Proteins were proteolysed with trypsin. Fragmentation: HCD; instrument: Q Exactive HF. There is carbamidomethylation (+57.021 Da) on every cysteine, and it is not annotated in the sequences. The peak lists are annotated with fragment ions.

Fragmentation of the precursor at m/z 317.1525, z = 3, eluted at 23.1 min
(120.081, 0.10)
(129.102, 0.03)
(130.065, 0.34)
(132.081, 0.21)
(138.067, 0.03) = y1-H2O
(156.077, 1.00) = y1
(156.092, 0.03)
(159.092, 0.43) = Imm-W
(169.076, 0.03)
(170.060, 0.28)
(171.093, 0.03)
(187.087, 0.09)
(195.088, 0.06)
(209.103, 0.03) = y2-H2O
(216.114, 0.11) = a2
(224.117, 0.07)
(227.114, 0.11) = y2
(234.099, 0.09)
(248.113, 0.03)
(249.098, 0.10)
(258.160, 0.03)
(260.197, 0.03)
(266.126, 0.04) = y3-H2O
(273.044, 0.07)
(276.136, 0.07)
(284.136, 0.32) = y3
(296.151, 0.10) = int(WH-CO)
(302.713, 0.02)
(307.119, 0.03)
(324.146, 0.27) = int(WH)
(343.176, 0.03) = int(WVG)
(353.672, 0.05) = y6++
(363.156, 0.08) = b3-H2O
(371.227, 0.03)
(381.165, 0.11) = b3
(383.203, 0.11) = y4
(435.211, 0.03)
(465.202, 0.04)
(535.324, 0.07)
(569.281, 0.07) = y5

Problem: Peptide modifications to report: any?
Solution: None.

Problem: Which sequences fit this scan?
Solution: GWHWVGAH
Match probability: 99%

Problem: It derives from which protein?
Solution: N-acetylmuramoyl-L-alanine amidase (PGLYRP2, Q96PD5), residues 462 to 469.

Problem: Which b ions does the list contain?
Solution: b3.

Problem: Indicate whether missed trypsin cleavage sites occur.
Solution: Missed sites: 0.

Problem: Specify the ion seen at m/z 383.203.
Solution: That peak, m/z 383.203, is y4: the last 4 residues (VGAH), charge 1+.